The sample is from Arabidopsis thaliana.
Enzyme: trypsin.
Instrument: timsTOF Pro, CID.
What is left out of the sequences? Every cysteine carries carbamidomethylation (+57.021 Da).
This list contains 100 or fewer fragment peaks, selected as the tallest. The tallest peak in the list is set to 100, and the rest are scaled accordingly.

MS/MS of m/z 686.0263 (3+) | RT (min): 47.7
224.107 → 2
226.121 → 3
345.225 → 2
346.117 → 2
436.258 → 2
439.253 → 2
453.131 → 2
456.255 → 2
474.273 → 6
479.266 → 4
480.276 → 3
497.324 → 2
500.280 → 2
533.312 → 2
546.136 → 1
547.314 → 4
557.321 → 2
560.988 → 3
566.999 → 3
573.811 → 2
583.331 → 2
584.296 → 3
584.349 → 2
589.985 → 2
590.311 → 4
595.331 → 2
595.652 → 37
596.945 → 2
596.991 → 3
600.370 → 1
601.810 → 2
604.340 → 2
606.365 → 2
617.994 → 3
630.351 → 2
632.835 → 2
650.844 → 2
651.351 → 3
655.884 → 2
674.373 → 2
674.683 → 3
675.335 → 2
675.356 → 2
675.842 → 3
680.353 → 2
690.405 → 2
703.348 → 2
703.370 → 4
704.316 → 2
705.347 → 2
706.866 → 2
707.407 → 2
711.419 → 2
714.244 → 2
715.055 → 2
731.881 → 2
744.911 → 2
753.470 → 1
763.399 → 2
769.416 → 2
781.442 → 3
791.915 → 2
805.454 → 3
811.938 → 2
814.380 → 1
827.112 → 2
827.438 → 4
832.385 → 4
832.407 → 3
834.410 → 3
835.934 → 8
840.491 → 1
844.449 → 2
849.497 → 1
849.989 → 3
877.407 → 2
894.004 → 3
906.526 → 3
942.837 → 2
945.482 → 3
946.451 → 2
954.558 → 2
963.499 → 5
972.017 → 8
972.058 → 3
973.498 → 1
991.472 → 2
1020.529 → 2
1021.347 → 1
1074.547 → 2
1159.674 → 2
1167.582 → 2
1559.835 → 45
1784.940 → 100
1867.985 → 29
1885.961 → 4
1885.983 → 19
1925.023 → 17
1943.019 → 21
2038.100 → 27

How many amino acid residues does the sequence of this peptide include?
The peptide has 18 residues.

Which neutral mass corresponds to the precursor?
It comes to 2055.057 Da, via (m/z − 1.00728) × 3.

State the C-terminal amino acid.
Arginine (R)

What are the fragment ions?
m/z 345.225: y3
m/z 474.273: y4
m/z 703.348: y6
m/z 832.385: y7
m/z 945.482: y8
m/z 601.810: y10(2+)
m/z 675.335: y11(2+)
m/z 731.881: y12(2+)
m/z 1559.835: y13
m/z 844.449: y14(2+)
m/z 1784.940: y15
m/z 595.652: y15(3+)
m/z 1885.961: y16
m/z 1943.019: y17
m/z 972.017: y17(2+)
m/z 707.407: b7
m/z 791.915: b14(2+)
m/z 456.255: y4-18
m/z 814.380: y7-18
m/z 835.934: y14-17(2+)
m/z 1867.985: y16-18
m/z 1925.023: y17-18
m/z 963.499: y17-17(2+)
m/z 479.266: b5-18
m/z 547.314: b10-18(2+)
m/z 604.340: b11-17(2+)
m/z 680.353: prec-17(3+)
m/z 226.121: int PQ
m/z 436.258: int PQPL
m/z 583.331: int PQPLF
m/z 675.842: y11(2+)+i

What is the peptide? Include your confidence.
IGTPQPLFKELENDEVAR [99%]